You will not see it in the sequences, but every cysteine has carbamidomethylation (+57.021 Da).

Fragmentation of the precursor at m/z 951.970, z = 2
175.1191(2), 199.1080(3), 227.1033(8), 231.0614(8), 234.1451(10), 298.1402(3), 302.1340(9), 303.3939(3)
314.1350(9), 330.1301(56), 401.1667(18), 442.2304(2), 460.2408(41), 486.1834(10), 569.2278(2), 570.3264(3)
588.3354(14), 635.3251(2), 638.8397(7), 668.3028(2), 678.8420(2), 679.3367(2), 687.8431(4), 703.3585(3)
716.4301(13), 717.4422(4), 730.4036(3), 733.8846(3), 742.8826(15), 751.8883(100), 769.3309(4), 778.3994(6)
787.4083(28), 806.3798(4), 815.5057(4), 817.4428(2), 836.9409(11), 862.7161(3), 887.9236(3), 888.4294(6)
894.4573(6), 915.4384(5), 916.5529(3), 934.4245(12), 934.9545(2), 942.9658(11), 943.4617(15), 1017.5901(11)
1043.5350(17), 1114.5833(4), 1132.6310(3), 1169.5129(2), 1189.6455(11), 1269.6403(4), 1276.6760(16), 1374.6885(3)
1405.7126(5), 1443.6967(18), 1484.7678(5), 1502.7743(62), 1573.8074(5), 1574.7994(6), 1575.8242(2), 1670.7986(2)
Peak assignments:
ion	m/z
y2	234.15
y4	460.24
y5	588.34
y6	716.43
y7	815.51
y8	916.55
y9	1017.59
y10	1132.63
y11	1189.65
y12	1276.68
y12++	638.84
y13	1405.71
y13++	703.36
y14	1502.77
y14++	751.89
y15	1573.81
y15++	787.41
y16++	836.94
y17++	894.46
b2	231.06
b3	330.13
b4	401.17
b14	1443.70
y4-H2O	442.23
y5-H2O	570.33
y14-H2O	1484.77
y14-H2O++	742.88
y15-H2O++	778.40
a3	302.13
p-H2O++	942.97
p-NH3++	943.46
internal PE-CO	199.11
internal PE	227.10
internal APE	298.14
internal PES	314.14
internal PESGD	486.18
y15 iso1	1574.80
Candidate sequences:
#1 DDVAPESGDTTVKKPESK (99%)
Mods: none | Chemical formula: C79H131N21O33 | Monoisotopic mass: 1901.9218 Da | Matched intensity: 84% | Organism: Homo sapiens | Measured neutral mass: 1901.925 Da | Order taken from the database: P15-E16, S17-K18

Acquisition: Sample species: Homo sapiens. Recorded for this sample: material: anti-Flag immunoprecipitate from whole-cell lysate; extract: Flag affinity pull-down, SDS-PAGE gel bands. Enzyme used for proteolysis: trypsin. MS/MS on Q Exactive HF, fragmentation by HCD.